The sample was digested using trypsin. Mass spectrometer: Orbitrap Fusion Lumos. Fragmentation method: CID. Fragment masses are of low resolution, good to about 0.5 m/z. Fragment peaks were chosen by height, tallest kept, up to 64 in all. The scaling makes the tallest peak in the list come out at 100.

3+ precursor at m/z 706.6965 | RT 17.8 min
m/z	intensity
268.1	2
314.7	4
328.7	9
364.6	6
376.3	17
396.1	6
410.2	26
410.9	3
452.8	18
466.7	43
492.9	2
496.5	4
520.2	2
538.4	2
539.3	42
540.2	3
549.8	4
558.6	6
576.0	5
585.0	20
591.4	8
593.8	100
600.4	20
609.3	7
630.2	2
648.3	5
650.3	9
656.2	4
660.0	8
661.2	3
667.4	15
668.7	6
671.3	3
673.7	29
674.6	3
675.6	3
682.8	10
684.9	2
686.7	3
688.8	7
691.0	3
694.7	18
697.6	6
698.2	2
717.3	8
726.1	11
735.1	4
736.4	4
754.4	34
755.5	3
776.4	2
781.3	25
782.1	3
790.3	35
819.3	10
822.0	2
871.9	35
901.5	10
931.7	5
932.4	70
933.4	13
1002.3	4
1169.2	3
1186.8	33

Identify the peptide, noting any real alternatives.
(+229.16)-EHC(+57.02)YIPSTFSQYK(+229.16) [very high]

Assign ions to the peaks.
| m/z | ion |
|---|---|
| 328.7 | b3++ |
| 376.3 | y1 |
| 410.2 | b4++ |
| 466.7 | b5++ |
| 539.3 | y2 |
| 540.2 | y2 isotope |
| 549.8 | b7-H2O++ |
| 585.0 | y8-H2O++ |
| 593.8 | y8++ |
| 600.4 | b8-H2O++ |
| 609.3 | b8++ |
| 650.3 | y9++ or y3-NH3 |
| 656.2 | b3 |
| 667.4 | y3 |
| 673.7 | b9-H2O++ |
| 682.8 | b9++ |
| 717.3 | b10-H2O++ |
| 726.1 | b10++ |
| 736.4 | y4-H2O |
| 754.4 | y4 |
| 755.5 | y4 isotope |
| 781.3 | b11-H2O++ |
| 790.3 | b11++ |
| 819.3 | b4 |
| 871.9 | b12++ |
| 901.5 | y5 |
| 932.4 | b5 |
| 933.4 | b5 isotope |